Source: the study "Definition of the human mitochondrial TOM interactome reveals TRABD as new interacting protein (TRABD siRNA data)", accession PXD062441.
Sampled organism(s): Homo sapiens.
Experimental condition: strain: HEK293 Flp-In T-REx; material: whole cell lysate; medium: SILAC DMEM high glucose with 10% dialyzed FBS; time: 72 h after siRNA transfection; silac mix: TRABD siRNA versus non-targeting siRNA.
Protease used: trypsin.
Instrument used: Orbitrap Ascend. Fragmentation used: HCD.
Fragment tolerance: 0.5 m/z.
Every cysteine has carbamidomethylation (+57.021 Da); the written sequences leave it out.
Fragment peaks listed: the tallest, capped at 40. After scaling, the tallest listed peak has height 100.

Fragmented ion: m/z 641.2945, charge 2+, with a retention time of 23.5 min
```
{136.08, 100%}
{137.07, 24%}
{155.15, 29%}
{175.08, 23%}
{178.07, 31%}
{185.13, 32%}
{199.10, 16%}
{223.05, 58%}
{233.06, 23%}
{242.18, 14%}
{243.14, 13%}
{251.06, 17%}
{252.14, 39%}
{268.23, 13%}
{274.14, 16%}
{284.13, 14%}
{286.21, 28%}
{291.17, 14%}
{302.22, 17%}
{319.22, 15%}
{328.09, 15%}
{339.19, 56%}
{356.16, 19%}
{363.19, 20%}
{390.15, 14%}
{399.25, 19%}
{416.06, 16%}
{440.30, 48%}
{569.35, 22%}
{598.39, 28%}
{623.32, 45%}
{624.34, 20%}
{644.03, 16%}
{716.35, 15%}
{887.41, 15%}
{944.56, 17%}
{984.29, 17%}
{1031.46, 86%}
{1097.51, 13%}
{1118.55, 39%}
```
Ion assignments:
- y1, 155.15
- a2, 223.05
- b2-H2O, 233.06
- y2, 242.18
- b2, 251.06
- y3, 339.19
- y7^2, 416.06
- y4, 440.30
- y5, 569.35
- y6, 716.35
- y8, 887.41
- y9, 944.56
- y10, 1031.46
- y11, 1118.55
Sequence: YSSGGNFETPSK(+8.01)
Certainty: confident, 99%
Lower-ranked matches: none
Chemical formula: C49[13C]6H80N12[15N]2O21
Cleavages seen: 11 of 11
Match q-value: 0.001
Protein: Occludin (OCLN, Q16625)
Protein positions: 368-379
Observed mass: 1280.574 Da